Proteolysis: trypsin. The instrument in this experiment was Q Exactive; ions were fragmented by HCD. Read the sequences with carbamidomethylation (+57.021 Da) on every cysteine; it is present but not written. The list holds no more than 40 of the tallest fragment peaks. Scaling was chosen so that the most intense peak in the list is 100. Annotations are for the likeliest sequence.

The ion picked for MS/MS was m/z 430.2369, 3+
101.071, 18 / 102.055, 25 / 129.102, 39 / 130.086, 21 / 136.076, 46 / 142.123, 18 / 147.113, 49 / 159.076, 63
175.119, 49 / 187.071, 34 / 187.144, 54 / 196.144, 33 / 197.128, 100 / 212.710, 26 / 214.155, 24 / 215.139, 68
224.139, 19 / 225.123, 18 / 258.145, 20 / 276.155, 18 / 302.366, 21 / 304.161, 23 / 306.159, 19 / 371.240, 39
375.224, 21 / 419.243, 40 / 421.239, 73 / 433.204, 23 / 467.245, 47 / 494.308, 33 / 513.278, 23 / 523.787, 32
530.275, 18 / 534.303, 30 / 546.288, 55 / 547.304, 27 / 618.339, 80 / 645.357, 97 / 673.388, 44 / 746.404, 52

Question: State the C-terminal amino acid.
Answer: Lysine, K.

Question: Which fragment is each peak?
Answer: a_1 = 102.06, y_1-H2O = 129.10, y_1-NH3 = 130.09, y_1 = 147.11, a_2 = 215.14, b_2-H2O = 225.12, y_2-H2O = 258.15, y_2 = 276.16, y_3 = 375.22, y_8^2 = 467.25, b_4-H2O = 494.31, y_9^2 = 523.79

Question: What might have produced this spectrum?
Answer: ELIRPSSMVEK (prob. 99%)

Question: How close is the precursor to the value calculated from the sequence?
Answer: The theoretical m/z is 430.2358, which gives an error of +2.5 ppm.

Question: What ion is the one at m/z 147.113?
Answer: The signal at m/z 147.113 corresponds to y_1, namely the last residue (K), charge 1+.

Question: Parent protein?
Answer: Effector protein A (lepA, Q6X1Y8), residues 712 to 722 (not unique: other genes encoding it, 3).